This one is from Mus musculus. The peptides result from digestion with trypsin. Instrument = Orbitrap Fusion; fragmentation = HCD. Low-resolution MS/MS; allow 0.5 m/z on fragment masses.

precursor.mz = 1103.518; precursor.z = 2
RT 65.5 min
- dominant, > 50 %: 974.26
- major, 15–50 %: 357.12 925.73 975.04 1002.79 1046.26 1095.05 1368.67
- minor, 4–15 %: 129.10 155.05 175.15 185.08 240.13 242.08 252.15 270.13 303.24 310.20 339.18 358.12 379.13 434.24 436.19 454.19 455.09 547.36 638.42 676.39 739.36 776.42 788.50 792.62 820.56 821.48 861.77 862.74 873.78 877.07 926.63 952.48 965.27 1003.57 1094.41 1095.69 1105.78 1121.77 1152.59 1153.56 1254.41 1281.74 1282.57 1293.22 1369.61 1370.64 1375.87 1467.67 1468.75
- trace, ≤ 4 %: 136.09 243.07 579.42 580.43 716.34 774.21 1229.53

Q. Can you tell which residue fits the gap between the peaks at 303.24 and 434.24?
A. The step is 131.00; methionine (M) has residue mass 131.04 and matches it.

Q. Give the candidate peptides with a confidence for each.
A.
  DSGPPPSTVSEAEFEEIMKR	0.99

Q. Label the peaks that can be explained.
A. 175.15 is y1, 185.08 is b2-H2O, 242.08 is b3-H2O, 303.24 is y2, 339.18 is b4-H2O, 357.12 is b4, 358.12 is b4 isotope, 434.24 is y3, 436.19 is b5-H2O, 454.19 is b5, 455.09 is b5 isotope, 547.36 is y4, 638.42 is b7, 676.39 is y5, 739.36 is b8, 788.50 is y6-NH3, 877.07 is y15++, 925.73 is y16++, 952.48 is y7, 965.27 is y17-H2O++, 974.26 is y17++, 1002.79 is y18++, 1046.26 is y19++, 1094.41 is parent-H2O++, 1152.59 is y9, 1153.56 is y9 isotope, 1254.41 is b13, 1281.74 is y10, 1282.57 is y10 isotope, 1368.67 is y11, 1369.61 is y11 isotope, 1467.67 is y12

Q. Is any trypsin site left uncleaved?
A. 1: after K19.

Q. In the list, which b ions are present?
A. b4, b5, b7, b8 and b13.

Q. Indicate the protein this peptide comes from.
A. Cleavage and polyadenylation specificity factor subunit 7 (Cpsf7, Q8BTV2), residues 324 to 343.

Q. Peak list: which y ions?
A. y1, y2, y3, y4, y5, y7, y9, y10, y11, y12, y15, y16, y17, y18 and y19.